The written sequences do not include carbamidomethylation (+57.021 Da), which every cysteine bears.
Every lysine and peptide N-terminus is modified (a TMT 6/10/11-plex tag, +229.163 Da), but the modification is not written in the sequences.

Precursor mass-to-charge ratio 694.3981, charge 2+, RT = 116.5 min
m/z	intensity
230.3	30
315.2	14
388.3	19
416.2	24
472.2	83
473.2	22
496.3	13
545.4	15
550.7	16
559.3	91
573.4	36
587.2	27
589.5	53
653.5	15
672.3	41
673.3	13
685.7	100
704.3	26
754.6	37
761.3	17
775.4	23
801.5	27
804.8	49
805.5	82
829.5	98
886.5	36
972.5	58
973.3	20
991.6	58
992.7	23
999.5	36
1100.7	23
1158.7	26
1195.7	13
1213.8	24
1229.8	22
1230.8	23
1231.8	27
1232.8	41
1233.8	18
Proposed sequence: WGNLEGITLR
Estimated confidence: high
Elemental formula: C60[13C]4H103N16[15N]O17; Calculated monoisotopic mass: 1386.7822 Da; Precursor error: -0.4 ppm; Bonds covered: 7 of 9; Protein: SSS sodium solute transporter (PAPYR_6955, A0ABQ8UI54); Organism: Paratrimastix pyriformis; Neutral mass: 1386.782 Da; Stretches of unproven order: G2-N3, L4-E5
Peaks accounted for:
230.3	30	?
315.2	14	?
388.3	19	a1
416.2	24	b1
472.2	83	?
473.2	22	?
496.3	13	?
545.4	15	?
550.7	16	?
559.3	91	y5 or a3
573.4	36	?
587.2	27	b3
589.5	53	?
653.5	15	?
672.3	41	?
673.3	13	?
685.7	100	parent-H2O 2+
704.3	26	?
754.6	37	?
761.3	17	?
775.4	23	?
801.5	27	y7
804.8	49	?
805.5	82	?
829.5	98	b5
886.5	36	b6
972.5	58	y9
973.3	20	?
991.6	58	?
992.7	23	?
999.5	36	b7
1100.7	23	b8
1158.7	26	?
1195.7	13	b9-H2O
1213.8	24	b9
1229.8	22	?
1230.8	23	?
1231.8	27	?
1232.8	41	?
1233.8	18	?

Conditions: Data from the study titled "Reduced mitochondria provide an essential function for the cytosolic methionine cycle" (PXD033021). The sample was prepared from Paratrimastix pyriformis. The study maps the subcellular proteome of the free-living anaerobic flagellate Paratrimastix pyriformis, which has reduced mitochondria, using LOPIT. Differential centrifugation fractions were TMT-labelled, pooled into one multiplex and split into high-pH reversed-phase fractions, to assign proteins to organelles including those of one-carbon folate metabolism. Sample details: material: cells; tmt channels: differential centrifugation subcellular fractions (LOPIT). Protease for the digest: trypsin. Spectra were acquired by CID fragmentation; the instrument was Orbitrap Fusion. MS2 resolution: low (0.5 m/z tolerance).